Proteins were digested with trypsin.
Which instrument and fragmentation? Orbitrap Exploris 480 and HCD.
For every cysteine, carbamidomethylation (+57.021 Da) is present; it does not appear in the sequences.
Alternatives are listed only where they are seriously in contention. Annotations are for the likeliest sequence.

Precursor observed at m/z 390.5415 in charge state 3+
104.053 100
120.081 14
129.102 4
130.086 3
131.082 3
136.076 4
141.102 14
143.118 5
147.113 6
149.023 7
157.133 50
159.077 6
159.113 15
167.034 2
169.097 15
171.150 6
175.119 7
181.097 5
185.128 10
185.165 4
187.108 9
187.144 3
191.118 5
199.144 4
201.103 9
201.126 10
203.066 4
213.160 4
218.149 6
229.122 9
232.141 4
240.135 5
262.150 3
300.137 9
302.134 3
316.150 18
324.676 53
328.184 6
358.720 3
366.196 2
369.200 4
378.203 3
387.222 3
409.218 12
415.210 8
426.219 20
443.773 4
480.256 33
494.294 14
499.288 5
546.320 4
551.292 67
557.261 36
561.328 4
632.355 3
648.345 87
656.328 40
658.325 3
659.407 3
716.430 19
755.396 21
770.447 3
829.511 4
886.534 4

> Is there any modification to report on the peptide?
No, there is none to report.

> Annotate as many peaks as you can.
175.12 y1 +R; 232.14 y2 +G; 369.20 y3 +H; 426.22 y4 +G; 557.26 y5 +M; 656.33 y6 +V; 755.40 y7 +V; 378.20 y7^2; 187.11 b2 +VS; 302.13 b3 +D; 169.10 b2-H2O; 159.11 a2; 316.15 int. SDI; 328.18 int. DIV; 104.05 imm(M)

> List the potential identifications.
VSDIVVMGHGR (0.99)
Looks chimeric with: MPAAFSR (2+), giving 262.15 y2; 300.14 b3; 409.22 y3; 480.26 y4; 551.29 y5; 648.35 y6